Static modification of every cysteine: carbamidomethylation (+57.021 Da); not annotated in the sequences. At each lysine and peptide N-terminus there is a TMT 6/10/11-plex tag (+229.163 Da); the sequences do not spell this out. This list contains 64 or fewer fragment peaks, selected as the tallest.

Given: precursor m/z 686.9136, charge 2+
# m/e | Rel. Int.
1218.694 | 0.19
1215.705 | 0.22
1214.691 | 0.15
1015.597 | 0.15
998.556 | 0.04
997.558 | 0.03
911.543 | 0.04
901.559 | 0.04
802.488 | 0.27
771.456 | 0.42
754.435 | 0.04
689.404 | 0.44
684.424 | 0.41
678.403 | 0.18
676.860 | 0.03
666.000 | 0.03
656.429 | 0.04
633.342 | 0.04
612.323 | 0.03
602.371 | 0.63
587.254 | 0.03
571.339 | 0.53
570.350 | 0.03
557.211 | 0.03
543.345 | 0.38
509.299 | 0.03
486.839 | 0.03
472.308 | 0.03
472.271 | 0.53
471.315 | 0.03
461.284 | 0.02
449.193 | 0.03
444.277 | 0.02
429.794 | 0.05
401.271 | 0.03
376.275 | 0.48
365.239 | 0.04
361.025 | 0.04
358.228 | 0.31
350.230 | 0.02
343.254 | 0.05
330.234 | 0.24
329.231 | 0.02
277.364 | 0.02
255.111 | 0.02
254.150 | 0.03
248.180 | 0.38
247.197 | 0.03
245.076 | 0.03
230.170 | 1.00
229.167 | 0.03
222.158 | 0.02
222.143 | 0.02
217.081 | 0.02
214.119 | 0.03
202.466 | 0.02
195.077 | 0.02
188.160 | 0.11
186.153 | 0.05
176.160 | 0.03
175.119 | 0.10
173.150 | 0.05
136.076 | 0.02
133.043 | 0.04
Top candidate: QNVLSPEK
Probability correct: 99%
Competing matches: nothing close
Modifications: only the fixed ones | Molecular formula: C55[13C]8H107N13[15N]2O18 | Calculated monoisotopic mass: 1371.8128 Da | Mass error: -0.1 ppm | Share of listed intensity explained: 73% | Backbone bonds with an ion: 6 of 7 | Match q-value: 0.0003 | From protein: Peroxisomal ATPase PEX1 (PEX1, O43933) | Location: 350-357 | Observed mass: 1371.813 Da
Interpreted peaks:
mz,ion
214.12,internal-NV
230.17,tag ion
330.23,a(1)
358.23,b(1)
376.28,y(1)
444.28,a(2)
472.27,b(2)
543.35,a(3)
571.34,b(3)
602.37,y(3)
656.43,a(4)
678.40,precursor-NH3 2+
684.42,b(4)
689.40,y(4)
754.44,b(5)-NH3
771.46,b(5)
802.49,y(5)
901.56,y(6)
997.56,b(7)
998.56,b(7) 13C
1015.60,y(7)

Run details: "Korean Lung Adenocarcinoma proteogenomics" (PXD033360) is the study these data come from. The sample is from Homo sapiens. Conditions of this sample: material: lung tissue; clinical group: never-smoker lung adenocarcinoma without EGFR or ALK alteration; extract: tryptic peptides, high-pH reversed-phase fraction, global proteome; fraction: 21. Protease for the digest: trypsin. Precursors were fragmented using HCD; instrument: Q Exactive.